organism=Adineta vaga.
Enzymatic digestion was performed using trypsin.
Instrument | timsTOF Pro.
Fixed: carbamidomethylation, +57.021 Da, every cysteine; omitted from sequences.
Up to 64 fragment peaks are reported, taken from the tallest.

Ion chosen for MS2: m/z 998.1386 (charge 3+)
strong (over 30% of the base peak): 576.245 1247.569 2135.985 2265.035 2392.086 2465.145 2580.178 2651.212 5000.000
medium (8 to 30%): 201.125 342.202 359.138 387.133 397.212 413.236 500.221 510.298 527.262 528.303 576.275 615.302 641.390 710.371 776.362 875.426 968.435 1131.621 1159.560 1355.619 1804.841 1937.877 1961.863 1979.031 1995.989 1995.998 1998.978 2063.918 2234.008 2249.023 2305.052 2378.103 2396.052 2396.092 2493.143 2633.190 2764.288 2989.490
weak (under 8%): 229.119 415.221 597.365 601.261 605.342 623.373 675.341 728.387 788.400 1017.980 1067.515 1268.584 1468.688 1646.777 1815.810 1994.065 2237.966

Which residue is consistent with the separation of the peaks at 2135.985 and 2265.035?
The interval measures 129.050 and matches glutamate (E), residue mass 129.043.

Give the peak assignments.
576.245,y5
776.362,y7 +TV
875.426,y8 +V
1646.777,y14
1804.841,y16 +SA
968.435,y17++ +M
1017.980,y18++ +V
2135.985,y19 +T
2265.035,y20 +E
2378.103,y21 +I
2465.145,y22 +S
2580.178,y23 +D
2651.212,y24 +A
2764.288,y25 +I
229.119,b2 +DL
342.202,b3 +I
413.236,b4 +A
615.302,b6 +DS
728.387,b7 +I
1159.560,b21++
2633.190,y24-H2O
710.371,b7-H2O
201.125,a2

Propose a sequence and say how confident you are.
1. DLIADSIETVMSAHWYDGLVTVPGCDK (confident, 99%)

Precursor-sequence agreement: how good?
Against the calculated m/z of 998.1404, the error is -1.8 ppm.

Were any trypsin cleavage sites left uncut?
It has none.

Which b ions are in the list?
b2, b3, b4, b6, b7 and b21.